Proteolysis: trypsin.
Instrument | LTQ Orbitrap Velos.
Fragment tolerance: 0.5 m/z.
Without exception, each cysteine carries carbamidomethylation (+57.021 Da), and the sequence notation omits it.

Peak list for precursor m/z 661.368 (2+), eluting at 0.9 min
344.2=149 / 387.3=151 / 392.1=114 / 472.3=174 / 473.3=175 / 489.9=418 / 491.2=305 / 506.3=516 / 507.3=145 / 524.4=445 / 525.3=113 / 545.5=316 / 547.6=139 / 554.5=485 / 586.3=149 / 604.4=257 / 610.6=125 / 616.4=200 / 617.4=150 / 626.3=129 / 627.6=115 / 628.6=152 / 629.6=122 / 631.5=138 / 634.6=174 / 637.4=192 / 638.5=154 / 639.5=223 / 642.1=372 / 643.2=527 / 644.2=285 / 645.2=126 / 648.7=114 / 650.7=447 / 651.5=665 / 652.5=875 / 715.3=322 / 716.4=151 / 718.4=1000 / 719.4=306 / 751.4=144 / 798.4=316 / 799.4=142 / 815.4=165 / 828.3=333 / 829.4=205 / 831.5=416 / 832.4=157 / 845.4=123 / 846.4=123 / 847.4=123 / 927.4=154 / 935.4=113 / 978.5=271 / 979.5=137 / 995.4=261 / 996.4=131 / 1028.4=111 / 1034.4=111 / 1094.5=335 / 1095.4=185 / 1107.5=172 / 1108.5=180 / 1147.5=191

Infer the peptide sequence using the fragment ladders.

Precursor m/z 661.368, charge 2+, neutral mass 1320.721 Da.

y series, C-terminal end first, starting from the mass of water plus a proton (19.018):
y? 387.3: +368.3 = a stretch that the mass alone does not identify
y? 524.4: +137.1 = H
y? 718.4: +194.0 = perhaps G + H, or P + P (order unknown)
y? 831.5: +113.1 = L/I
y? 978.5: +147.0 = F
y? 1107.5: +129.0 = E
From the last y ion to the whole peptide (MH+): 214.2 = perhaps D + V, or L/I + T (order unknown)

Take a proton (1.007) as the start and read the b series from the N-terminus:
b? 344.2: +343.2 = a stretch that the mass alone does not identify
b? 491.2: +147.0 = F
b? 604.4: +113.2 = L/I
b? 798.4: +194.0 = perhaps G + H, or P + P (order unknown)
b? 935.4: +137.0 = H
b? 1034.4: +99.0 = V
b? 1147.5: +113.1 = L/I
From the last b ion to the whole peptide (MH+, less water): 156.2 = R

So far the sequence reads [214.2]EFL[194.0]HVLR, with masses in place of the unread parts. Each L may be isoleucine.

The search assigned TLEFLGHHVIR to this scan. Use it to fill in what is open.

The gap of 214.2 is TL, calculated 214.132.
The gap of 194.0 is GH, calculated 194.080.
Peptide mass: 1320.730 Da (calculated).

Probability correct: 0.99
Ions assigned:
718.4,y6
652.5,precursor-H2O++
506.3,y4-H2O
554.5,y9++
524.4,y4
489.9,y8++
831.5,y7
798.4,b7
719.4,y6 iso1
491.2,b4
978.5,y8
604.4,b5
1147.5,b10
473.3,b4-H2O
1107.5,y9
832.4,y7 iso1
387.3,y3
586.3,b5-H2O
344.2,b3
799.4,b7 iso1
979.5,y8 iso1
935.4,b8
525.3,y4 iso1
1034.4,b9